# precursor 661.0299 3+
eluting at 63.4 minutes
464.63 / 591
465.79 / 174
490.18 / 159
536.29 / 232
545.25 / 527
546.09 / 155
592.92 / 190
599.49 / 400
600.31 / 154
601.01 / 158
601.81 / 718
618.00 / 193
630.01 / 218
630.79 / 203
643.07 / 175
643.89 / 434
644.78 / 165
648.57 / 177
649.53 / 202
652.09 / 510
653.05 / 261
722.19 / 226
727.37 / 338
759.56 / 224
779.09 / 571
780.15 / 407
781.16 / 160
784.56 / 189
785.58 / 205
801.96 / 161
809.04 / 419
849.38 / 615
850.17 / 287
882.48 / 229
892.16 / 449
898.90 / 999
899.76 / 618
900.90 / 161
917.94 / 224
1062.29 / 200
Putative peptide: ALQTHPNITLIGEEVFAK (99%)
Modifications: none
Chemical formula: C90H145N23O27
Monoisotopic mass: 1980.0680 Da
Precursor error: -0.1 ppm
Share of listed intensity explained: 46%
Bonds covered: 9 of 17
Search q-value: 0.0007
Fragment matches: 536.29 (b10-18^2+) | 545.25 (b10^2+) | 592.92 (b11-18^2+ or y5) | 599.49 (y16^3+) | 601.81 (b11^2+) | 630.01 (b12^2+ or b6-18) | 722.19 (y6) | 759.56 (b14^2+) | 779.09 (y7) | 784.56 (y14^2+) | 809.04 (b15^2+) | 882.48 (b16^2+) | 892.16 (y8) | 898.90 (y16^2+) | 917.94 (b17^2+)

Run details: Proteins were subjected to digestion with trypsin. The data were collected using CID fragmentation. Fragment m/z values are accurate only to about 0.5.